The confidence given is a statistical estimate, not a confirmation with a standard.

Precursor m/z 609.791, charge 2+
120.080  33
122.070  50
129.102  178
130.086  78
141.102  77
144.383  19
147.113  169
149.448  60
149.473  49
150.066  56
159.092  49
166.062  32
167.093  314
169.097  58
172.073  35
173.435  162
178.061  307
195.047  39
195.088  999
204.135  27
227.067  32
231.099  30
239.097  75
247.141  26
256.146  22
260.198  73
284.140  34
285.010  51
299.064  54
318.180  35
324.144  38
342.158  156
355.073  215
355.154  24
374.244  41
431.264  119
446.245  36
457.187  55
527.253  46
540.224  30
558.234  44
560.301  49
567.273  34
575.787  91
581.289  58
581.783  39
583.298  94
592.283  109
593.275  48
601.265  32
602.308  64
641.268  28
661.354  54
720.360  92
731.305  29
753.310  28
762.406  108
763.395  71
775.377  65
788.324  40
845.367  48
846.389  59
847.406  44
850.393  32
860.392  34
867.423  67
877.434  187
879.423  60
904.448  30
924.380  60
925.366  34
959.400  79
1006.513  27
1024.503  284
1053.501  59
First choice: GHFDTTEGNIK
Probability: 99%
Runners-up: none
Bond coverage: 10 of 10
Protein match: Beta-eliminating lyase (tnaA, D5RF17)
Organism: Fusobacterium nucleatum
Peptide ends: one end was not made by the enzyme
Assigned peaks:
  120.080 imm. F
  129.102 y1-18
  130.086 y1-17
  147.113 y1
  167.093 a2
  172.073 int(GN)
  195.088 b2
  231.099 int(TE)
  260.198 y2
  324.144 b3-18
  342.158 b3
  374.244 y3
  431.264 y4
  457.187 b4
  540.224 b5-18
  558.234 b5
  560.301 y5
  581.289 y10^2+
  641.268 b6-18
  661.354 y6
  762.406 y7
  788.324 b7
  860.392 y8-17
  877.434 y8
  959.400 b9
  1024.503 y9

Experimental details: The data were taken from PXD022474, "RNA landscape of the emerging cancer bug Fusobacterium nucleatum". The sample originates from Fusobacterium nucleatum subsp. nucleatum ATCC 23726. Sample details: strain: ATCC 23726. The proteins underwent trypsin digestion. Fragment spectra were generated by HCD and measured on Orbitrap Fusion.